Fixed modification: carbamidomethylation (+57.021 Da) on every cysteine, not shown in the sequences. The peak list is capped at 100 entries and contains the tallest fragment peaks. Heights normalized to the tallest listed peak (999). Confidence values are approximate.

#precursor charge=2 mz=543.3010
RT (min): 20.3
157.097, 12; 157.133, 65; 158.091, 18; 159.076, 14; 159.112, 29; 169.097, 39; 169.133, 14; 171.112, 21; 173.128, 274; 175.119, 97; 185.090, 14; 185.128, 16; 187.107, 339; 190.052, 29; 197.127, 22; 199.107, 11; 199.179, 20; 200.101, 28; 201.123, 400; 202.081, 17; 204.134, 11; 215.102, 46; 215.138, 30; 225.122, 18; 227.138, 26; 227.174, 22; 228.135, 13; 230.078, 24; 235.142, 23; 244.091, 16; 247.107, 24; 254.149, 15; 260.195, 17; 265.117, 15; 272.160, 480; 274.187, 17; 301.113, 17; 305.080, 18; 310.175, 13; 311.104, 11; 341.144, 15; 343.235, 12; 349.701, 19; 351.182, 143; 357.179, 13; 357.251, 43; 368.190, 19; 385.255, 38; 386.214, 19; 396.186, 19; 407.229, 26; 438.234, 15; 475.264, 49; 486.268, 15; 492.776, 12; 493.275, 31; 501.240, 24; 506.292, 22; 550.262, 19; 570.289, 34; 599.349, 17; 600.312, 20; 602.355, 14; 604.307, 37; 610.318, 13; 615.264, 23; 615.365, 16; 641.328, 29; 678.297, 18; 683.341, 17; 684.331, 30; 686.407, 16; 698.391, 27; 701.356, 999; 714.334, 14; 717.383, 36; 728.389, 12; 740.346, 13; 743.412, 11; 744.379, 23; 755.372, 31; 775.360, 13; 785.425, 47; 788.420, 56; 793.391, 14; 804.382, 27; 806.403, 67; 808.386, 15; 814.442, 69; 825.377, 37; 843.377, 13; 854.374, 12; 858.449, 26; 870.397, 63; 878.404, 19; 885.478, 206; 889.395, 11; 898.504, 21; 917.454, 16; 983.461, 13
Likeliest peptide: SLAIPENSVR (confident, 99%)
PTMs: none
Formula: C46H80N14O16
Calculated mass: 1084.5877 Da
Precursor mass error: -0.2 ppm
Explained intensity: 67%
Backbone bonds with an ion: 7 of 9
Precursor neutral mass: 1084.587 Da
Residues whose order the peaks leave open: S1-L2, N7-S8
Assignments: y6 at 701.356, b3 at 272.160, b2 at 201.123, internal SV at 187.107, a2 at 173.128, y8 at 885.478, y6(2+) at 351.182, y1 at 175.119, y7 at 814.442, internal LA-CO at 157.133, y4 at 475.264, internal SV-H2O at 169.097, y5 at 604.307, y6-NH3 at 684.331, internal SV-CO at 159.112, y1-NH3 at 158.091, y6-H2O at 683.341, internal NS at 202.081, y2 at 274.187, internal EN at 244.091, internal LA at 185.128, b3-H2O at 254.149, internal PEN at 341.144
Looks chimeric with: DVDNAYM[Oxidation]IK (2+, m/z 542.75): b2 at 215.102, y2 at 260.195, y3 at 407.229, y5 at 641.328, y6 at 755.372, y7 at 870.397

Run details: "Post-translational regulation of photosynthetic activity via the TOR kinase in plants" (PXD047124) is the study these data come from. Species of origin: Nicotiana benthamiana. Recorded for this sample: material: leaf; treatment: biotin labelling; time: 30 min; extract: streptavidin enrichment of biotinylated proteins. Proteolysis: trypsin. These are HCD spectra acquired on Q Exactive.